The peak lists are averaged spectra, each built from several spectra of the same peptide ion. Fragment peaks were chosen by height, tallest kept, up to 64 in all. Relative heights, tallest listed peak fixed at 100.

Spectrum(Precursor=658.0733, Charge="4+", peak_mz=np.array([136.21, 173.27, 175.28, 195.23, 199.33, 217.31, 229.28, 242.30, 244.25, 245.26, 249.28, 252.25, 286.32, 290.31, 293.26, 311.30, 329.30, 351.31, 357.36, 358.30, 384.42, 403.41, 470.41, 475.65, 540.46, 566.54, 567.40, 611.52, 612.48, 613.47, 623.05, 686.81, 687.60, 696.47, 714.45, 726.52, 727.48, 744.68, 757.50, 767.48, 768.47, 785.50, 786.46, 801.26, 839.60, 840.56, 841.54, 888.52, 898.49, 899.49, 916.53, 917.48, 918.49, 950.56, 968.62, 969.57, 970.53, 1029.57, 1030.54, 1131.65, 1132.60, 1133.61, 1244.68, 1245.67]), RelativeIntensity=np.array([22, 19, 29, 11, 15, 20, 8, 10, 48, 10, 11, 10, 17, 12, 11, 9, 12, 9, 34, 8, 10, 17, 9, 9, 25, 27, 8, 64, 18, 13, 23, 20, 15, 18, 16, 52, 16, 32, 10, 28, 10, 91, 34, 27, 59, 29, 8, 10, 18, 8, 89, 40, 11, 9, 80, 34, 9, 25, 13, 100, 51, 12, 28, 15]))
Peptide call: GHGVFDTAMILDGALYELDAHLDR [near certain, 99%]
PTMs: none | Chemical formula: C116H177N31O37S | Monoisotopic mass: 2628.2642 Da | Matched intensity: 76% | Bonds covered: 18 of 23
Annotated peaks:
136.21	immonium Y
175.28	y1+
195.23	b2+
252.25	b3+
290.31	y2+
351.31	b4+
403.41	y3+
470.41	a5+
540.46	y4+
611.52	y5+
612.48	y5+ 13C
623.05	y10++
696.47	b7-H2O+
714.45	b7+
726.52	y6+
727.48	y6+ 13C
744.68	y13++
757.50	a8+
767.48	b8-H2O+
768.47	b8-H2O+ 13C
785.50	b8+
786.46	b8+ 13C
801.26	y14++
839.60	y7+
840.56	y7+ 13C
888.52	a9+
898.49	b9-H2O+
899.49	b9-H2O+ 13C
916.53	b9+
917.48	b9+ 13C
950.56	y8-H2O+
968.62	y8+
969.57	y8+ 13C
1029.57	b10+
1030.54	b10+ 13C
1131.65	y9+
1132.60	y9+ 13C
1244.68	y10+
1245.67	y10+ 13C

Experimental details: The sample is from Zea mays. MS2 fragmentation method: HCD. Expect fragment mass errors of up to 0.5 m/z.